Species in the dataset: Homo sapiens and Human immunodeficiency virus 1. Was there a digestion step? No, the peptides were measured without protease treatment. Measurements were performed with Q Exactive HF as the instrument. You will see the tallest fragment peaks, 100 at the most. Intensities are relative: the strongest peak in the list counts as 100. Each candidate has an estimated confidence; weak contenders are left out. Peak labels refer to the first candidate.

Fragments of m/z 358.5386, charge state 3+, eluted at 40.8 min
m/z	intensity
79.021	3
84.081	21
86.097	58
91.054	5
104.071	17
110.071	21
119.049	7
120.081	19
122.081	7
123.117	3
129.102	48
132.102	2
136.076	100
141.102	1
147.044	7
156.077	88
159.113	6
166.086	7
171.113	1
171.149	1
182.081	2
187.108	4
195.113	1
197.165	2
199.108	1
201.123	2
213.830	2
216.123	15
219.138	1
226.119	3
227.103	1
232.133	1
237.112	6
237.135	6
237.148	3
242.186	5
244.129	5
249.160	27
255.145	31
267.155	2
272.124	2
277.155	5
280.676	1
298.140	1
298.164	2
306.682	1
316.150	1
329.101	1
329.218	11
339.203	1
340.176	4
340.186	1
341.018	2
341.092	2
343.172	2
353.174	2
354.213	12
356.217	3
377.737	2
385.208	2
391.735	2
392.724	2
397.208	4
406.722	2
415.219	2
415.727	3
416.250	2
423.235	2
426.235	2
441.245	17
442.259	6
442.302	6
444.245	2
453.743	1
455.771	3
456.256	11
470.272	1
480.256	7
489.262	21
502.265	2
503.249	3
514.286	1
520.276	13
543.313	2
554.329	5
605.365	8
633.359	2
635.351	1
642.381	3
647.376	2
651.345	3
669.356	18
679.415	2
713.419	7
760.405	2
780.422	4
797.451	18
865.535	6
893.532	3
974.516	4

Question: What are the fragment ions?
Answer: y1+ +H = 156.077; y2+ +V = 255.145; y3+ +V = 354.213; y4+ +S = 441.245; y5+ +L = 554.329; y6+ +D = 669.356; y7+ +K = 797.451; y8++ +I = 455.771; b2+ +YI = 277.155; b4+ +KD = 520.276; b5+ +L = 633.359; y2-H2O+ = 237.135; y4-H2O+ = 423.235; y6-H2O+ = 651.345; y7-NH3+ = 780.422; b4-H2O+ = 502.265; b4-NH3+ = 503.249; a2+ = 249.160; a5+ = 605.365; SV-CO internal = 159.113; SV internal = 187.108; LS internal = 201.123; IK internal = 242.186; KD internal = 244.129; DLS-H2O internal = 298.140; DLS internal = 316.150; DLSV internal = 415.219; KDLS internal = 444.245; Imm-K-NH3 = 84.081; Imm-L/I = 86.097; Imm-H = 110.071; Imm-Y = 136.076

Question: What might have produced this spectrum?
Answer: YIKDLSVVH
P(correct): 0.99

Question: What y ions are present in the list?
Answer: y1, y2, y3, y4, y5, y6, y7 and y8.

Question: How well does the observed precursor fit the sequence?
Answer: By calculation the m/z is 358.5378, which means an error of +2.1 ppm.